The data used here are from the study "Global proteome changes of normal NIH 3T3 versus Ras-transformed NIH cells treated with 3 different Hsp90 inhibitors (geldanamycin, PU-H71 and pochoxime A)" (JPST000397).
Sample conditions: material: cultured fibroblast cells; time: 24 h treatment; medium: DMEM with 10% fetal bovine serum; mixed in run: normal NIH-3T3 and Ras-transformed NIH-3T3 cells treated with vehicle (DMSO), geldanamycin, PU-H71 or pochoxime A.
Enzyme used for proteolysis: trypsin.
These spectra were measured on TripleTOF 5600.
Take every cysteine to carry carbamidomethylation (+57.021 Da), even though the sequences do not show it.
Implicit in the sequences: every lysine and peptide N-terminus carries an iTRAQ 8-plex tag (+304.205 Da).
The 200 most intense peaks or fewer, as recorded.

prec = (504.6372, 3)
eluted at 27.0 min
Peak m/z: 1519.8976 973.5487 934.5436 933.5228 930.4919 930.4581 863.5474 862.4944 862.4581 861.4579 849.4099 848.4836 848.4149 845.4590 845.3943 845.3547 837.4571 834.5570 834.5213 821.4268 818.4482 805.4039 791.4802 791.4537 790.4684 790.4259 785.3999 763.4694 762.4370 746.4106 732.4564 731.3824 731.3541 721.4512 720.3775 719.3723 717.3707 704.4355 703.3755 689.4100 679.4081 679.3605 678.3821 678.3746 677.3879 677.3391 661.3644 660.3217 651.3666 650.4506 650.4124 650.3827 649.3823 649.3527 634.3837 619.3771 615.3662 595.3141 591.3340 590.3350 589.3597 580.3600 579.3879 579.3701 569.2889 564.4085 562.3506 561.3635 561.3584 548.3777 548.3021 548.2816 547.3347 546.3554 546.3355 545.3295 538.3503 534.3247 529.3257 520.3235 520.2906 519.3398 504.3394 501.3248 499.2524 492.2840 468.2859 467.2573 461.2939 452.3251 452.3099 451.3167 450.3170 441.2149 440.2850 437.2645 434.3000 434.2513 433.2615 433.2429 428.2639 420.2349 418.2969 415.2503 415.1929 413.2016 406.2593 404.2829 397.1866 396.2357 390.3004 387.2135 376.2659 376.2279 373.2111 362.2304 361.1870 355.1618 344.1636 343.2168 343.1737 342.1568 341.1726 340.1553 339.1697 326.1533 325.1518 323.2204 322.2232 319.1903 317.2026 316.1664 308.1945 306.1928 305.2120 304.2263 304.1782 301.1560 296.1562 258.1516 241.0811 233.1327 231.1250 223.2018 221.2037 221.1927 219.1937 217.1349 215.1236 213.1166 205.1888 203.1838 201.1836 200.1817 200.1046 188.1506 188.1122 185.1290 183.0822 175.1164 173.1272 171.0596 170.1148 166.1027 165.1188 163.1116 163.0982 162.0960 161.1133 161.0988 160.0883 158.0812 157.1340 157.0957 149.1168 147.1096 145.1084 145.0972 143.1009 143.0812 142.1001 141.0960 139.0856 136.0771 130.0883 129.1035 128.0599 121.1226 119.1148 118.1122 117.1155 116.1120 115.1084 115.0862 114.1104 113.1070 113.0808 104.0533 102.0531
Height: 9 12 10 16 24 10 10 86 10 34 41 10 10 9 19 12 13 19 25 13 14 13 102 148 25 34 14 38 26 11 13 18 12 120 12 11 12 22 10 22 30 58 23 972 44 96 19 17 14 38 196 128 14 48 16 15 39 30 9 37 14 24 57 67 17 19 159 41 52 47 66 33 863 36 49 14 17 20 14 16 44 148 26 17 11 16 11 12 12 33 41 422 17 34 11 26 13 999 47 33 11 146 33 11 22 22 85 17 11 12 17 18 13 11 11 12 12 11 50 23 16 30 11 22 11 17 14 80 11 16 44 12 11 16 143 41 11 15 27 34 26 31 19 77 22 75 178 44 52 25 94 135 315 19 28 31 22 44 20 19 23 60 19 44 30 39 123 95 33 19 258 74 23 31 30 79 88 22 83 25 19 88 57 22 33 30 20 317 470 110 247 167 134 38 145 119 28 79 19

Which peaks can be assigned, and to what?
y(1) +K at 451.3167, y(2) +Q at 579.3701, y(3) +A at 650.4124, y(4) +A at 721.4512, y(5) +I at 834.5213, b(1) +E at 434.2513, b(2) +I at 547.3347, b(3) +M at 678.3821, b(4) +I at 791.4537, b(5) +A at 862.4944, b(6) +A at 933.5228, y(2)-H2O at 561.3635, y(2)-NH3 at 562.3506, y(3)-NH3++ at 317.2026, b(2)-H2O at 529.3257, a(1) at 406.2593, a(2) at 519.3398, a(3) at 650.3827, MIA internal at 316.1664, E immonium at 102.0531, M immonium at 104.0533, tag ion at 305.2120, reporter at 113.1070, reporter at 114.1104, reporter at 115.1084, reporter at 116.1120, reporter at 117.1155, reporter at 118.1122, reporter at 119.1148, reporter at 121.1226

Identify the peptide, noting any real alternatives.
EIMIAAQK
How sure: firm, 99%

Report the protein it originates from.
Cytochrome c oxidase subunit 5B, mitochondrial (Cox5b, P19536), residues 49 to 56 (shared; other genes: 1).

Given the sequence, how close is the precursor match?
With a calculated m/z of 504.6407, the error comes to -6.9 ppm.

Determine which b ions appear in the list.
b1, b2, b3, b4, b5 and b6.